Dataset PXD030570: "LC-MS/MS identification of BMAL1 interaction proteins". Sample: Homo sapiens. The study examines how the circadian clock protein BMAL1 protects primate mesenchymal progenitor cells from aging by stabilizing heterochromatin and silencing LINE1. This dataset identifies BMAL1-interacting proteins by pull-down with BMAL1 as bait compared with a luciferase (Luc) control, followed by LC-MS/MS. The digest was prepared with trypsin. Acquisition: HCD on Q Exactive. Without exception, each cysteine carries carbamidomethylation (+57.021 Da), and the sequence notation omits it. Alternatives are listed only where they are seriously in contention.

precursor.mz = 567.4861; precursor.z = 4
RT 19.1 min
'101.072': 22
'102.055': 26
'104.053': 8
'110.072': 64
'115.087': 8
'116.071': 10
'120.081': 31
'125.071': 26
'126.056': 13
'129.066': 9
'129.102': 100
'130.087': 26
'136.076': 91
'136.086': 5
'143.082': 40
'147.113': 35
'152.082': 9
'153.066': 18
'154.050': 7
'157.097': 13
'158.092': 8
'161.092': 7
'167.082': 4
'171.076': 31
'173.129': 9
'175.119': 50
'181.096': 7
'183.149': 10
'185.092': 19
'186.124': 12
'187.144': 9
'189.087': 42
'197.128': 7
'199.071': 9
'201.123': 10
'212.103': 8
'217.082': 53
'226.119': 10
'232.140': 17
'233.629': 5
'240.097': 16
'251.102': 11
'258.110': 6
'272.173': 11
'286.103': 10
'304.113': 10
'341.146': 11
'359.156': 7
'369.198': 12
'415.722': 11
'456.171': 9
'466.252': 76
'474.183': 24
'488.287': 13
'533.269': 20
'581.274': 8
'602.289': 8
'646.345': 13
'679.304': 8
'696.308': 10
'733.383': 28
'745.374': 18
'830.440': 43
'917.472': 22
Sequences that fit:
#1 [+26.0157]-GSSTDYQESMDTDKDDPHGR 90%
PTMs: an acetaldehyde adduct on the N-terminus
Matched intensity: 45%
Backbone bonds with an ion: 10 of 19
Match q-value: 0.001
Protein match: Basic helix-loop-helix ARNT-like protein 1 (BMAL1, O00327)
Residues: 41-60
Protein's organism: Homo sapiens
Order not shown by the fragments: G1-S2, Y6-K14
Ions assigned:
Q immonium 101.072
E immonium 102.055
M immonium 104.053
H immonium 110.072
Y immonium 136.076
a2 143.082
b2-H2O 153.066
y1-NH3 158.092
b2 171.076
y1 175.119
y2 232.140
y4^2+ 233.629
b3-H2O 240.097
b3 258.110
STD-H2O internal 286.103
STD internal 304.113
b4-H2O 341.146
b4 359.156
y3 369.198
b5-H2O 456.171
y4 466.252
b5 474.183
y5 581.274
y6 696.308